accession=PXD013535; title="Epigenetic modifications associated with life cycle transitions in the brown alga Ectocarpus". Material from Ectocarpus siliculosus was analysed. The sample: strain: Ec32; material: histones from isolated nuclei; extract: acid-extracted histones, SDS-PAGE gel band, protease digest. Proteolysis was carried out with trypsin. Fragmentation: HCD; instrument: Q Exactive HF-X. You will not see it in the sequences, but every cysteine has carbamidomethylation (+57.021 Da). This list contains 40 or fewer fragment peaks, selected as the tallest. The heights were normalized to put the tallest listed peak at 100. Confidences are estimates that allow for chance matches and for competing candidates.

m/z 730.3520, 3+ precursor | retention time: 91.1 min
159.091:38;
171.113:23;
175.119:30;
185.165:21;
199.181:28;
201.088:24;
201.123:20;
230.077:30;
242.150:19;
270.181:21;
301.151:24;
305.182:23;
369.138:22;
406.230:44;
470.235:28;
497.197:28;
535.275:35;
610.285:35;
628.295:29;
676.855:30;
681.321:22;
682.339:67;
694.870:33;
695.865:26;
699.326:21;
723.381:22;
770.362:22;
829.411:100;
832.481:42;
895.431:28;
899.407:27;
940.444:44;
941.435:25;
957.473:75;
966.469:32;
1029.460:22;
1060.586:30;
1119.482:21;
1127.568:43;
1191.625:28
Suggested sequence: EEGAQLAAEYGIQFFETSAK
Reliability: 99%
PTMs: none
Mass error: +0.8 ppm
Explained intensity: 60%
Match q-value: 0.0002
Protein: Rab8A, RAB family GTPase (Rab8A, D7G0A4)
Protein's organism: Ectocarpus siliculosus
Peak labels:
- 171.113: internal-GI
- 201.088: internal-AE
- 201.123: y2-NH3
- 242.150: internal-QL
- 305.182: y3
- 369.138: b4-H2O
- 406.230: y4
- 470.235: y8-H2O++
- 497.197: b5-H2O
- 535.275: y5
- 610.285: b6-H2O
- 628.295: b6
- 681.321: b7-H2O
- 682.339: y6
- 699.326: b7
- 770.362: b8
- 829.411: y7
- 899.407: b9
- 940.444: y8-NH3
- 957.473: y8
- 1119.482: b11
- 1127.568: y10